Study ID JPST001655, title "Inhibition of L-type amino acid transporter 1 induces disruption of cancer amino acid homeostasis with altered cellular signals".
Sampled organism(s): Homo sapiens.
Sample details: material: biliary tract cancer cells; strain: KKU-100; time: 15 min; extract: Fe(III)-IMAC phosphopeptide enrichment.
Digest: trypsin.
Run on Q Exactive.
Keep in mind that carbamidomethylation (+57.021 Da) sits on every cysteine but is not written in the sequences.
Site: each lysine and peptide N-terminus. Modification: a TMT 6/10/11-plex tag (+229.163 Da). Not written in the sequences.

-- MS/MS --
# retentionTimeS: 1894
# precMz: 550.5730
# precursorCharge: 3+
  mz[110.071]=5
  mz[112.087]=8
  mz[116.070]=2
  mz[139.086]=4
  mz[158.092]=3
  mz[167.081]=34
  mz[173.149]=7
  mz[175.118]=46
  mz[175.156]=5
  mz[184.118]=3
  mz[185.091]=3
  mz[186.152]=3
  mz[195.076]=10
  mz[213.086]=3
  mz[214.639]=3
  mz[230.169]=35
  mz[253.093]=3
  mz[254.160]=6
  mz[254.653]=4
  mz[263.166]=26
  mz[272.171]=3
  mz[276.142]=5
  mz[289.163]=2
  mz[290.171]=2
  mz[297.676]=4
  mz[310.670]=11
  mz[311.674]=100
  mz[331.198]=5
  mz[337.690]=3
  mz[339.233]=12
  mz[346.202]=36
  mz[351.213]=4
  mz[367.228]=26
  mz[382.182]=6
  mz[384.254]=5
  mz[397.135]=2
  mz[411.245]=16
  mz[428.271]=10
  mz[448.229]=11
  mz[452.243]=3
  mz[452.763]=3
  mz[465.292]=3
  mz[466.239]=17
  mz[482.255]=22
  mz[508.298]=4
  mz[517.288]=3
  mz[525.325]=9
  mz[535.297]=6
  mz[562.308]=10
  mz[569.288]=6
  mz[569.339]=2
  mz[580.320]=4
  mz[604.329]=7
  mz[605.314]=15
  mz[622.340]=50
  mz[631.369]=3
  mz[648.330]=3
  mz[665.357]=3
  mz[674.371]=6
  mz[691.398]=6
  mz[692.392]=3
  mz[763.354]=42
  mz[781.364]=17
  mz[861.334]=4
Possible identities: {"HDS[Phospho]PDPS[Phospho]PPRR": 0.99}
Mods: phosphorylation on S3 and phosphorylation on S7 | Calculated mass: 1648.6963 Da | Precursor error: +0.5 ppm | Explained intensity: 49% | Backbone bonds with an ion: 6 of 10 | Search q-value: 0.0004 | Organism: Homo sapiens | Order taken from the database: S3-D5, P6-S7, P9-R10
Annotated peaks: y1 = 175.118 | b5-98 = 763.354 | y6-98^2 = 346.202 | cleaved tag = 230.169 | y4^2 = 263.166 | b1 = 367.228 | b2 = 482.255 | y3-17 = 411.245 | a1 = 339.233 | y3 = 428.271 | y4 = 525.325 | immonium R-17 = 112.087 | y6-98 = 691.398 | b5-98^2 = 382.182 | internal-PR = 254.160 | immonium H = 110.071 | b3-98^2 = 276.142 | y5-98^2 = 297.676 | y4-17 = 508.298 | internal-PPR = 351.213 | b5 = 861.334 | y4-17^2 = 254.653 | b4-98 = 648.330 | b1^2 = 184.118 | y3^2 = 214.639 | internal-PD = 213.086 | y1-17 = 158.092 | internal-PD-28 = 185.091 | y8-98^2 = 452.243